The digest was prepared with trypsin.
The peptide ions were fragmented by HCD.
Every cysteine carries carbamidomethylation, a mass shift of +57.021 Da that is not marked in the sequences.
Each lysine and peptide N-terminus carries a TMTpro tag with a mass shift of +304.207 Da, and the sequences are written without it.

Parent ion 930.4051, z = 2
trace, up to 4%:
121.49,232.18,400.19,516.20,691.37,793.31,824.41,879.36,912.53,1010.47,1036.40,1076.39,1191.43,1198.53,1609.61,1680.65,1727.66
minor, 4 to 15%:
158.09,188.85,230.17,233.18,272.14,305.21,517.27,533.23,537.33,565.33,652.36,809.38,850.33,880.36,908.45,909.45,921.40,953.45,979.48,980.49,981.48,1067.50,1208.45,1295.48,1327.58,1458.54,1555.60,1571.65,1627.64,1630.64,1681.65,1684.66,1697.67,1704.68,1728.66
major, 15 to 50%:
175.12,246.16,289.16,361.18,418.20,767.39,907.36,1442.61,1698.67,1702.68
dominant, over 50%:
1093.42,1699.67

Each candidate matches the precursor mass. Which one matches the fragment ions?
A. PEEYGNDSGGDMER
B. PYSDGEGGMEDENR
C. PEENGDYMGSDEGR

The answer is B. b and y ions that find a matching peak: 2 for A, 23 for B and 3 for C.

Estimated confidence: almost certain
Labelled peaks:
y1-NH3	158.09
y1	175.12
y2-NH3	272.14
y2	289.16
tag ion	305.21
y3-H2O	400.19
y3	418.20
y4-NH3	516.20
y4	533.23
a2	537.33
b2	565.33
b3	652.36
b4	767.39
y6	793.31
b5	824.41
y7	850.33
y8	907.36
prec-H2O++	921.40
b6	953.45
b7	1010.47
y9	1036.40
b8	1067.50
y10-NH3	1076.39
y10	1093.42
y11-NH3	1191.43
b9	1198.53
y11	1208.45
y12	1295.48
b10	1327.58
b11	1442.61
y13	1458.54
b12	1571.65